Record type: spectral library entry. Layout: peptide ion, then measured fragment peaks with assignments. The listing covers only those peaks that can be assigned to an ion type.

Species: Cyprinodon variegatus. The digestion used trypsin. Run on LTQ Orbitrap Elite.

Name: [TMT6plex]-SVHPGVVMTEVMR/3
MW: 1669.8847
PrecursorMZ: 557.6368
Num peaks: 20
110.071 571 H immonium
155.082 459 int. PG
175.119 251 y1
230.170 589 whole tag
231.098 100 int. TE
254.151 210 int. PGV
277.169 237 b3^2
289.134 123 y2-NH3
317.203 570 b1
362.139 107 int. MTE
388.276 471 a2
416.271 999 b2
525.335 357 a3
553.330 876 b3
635.319 178 y5
707.404 649 b5
766.358 467 y6
865.427 484 y7
1021.511 263 y9
1118.571 121 y10
P(correct): 0.99

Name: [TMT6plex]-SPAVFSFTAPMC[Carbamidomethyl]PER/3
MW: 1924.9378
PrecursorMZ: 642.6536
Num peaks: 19
120.080 999 F immonium
175.119 187 y1
201.106 167 int. PM-CO
229.101 163 int. PM
230.170 304 whole tag
317.202 259 b1
384.186 163 y3-NH3
389.132 151 int. PMC[Carbamidomethyl]
401.213 134 y3
457.296 154 a3
485.292 719 b3
556.366 275 a4
584.360 753 b4
731.429 308 b5
789.338 618 y6
790.466 112 a6
800.450 202 b6-H2O
818.459 295 b6
961.419 132 y8
P(correct): 0.99

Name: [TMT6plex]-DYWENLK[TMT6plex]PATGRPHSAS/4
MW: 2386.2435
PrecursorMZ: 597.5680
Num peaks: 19
102.054 113 E immonium
110.071 206 H immonium
136.076 72 Y immonium
159.092 342 W immonium
230.170 999 whole tag
345.197 369 b1
480.266 88 a2
483.268 82 int. PATGR
508.260 439 b2
585.393 64 int. NLK[TMT6plex]
666.339 496 a3
694.336 398 b3
812.402 70 y8
823.381 287 b4
883.434 75 y9
937.425 221 b5
980.491 520 y10
1379.769 87 a7
1407.769 88 b7
P(correct): 0.99

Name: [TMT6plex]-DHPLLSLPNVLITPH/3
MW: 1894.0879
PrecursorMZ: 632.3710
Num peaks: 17
110.072 151 H immonium
156.077 336 y1
230.171 174 whole tag
235.119 265 y2-H2O
241.633 91 b2^2
253.130 379 y2
290.159 86 b3^2
311.171 391 int. PNV
345.197 310 b1
346.699 218 b4^2
424.257 99 int. LPNV
437.753 235 b6-H2O^2
454.262 160 a2
482.256 999 b2
664.398 867 a4
692.394 132 b4
805.473 103 b5
P(correct): 0.99